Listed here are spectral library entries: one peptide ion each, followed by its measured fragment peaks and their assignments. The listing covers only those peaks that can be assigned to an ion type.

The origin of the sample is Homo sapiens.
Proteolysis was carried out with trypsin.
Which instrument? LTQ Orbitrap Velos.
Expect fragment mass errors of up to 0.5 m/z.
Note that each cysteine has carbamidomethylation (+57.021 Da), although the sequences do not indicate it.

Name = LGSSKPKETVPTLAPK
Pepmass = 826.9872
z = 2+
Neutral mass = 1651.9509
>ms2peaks
327.0(6) b4-H2O
473.2(9) b5
626.3(25) y6
627.3(6) y6 iso1
655.1(11) y12²⁺
753.9(10) b15²⁺
809.5(24) y8-NH3 or b8-H2O
817.6(72) precursor-H2O²⁺
910.3(7) b9-H2O
938.6(6) y9-NH3
1009.6(11) b10-H2O
1027.6(21) b10
1028.4(9) b10 iso1
1083.5(7) y10
1180.6(100) y11
1181.5(16) y11 iso1
1409.7(56) b14
1410.8(22) b14 iso1
Estimated confidence: 99%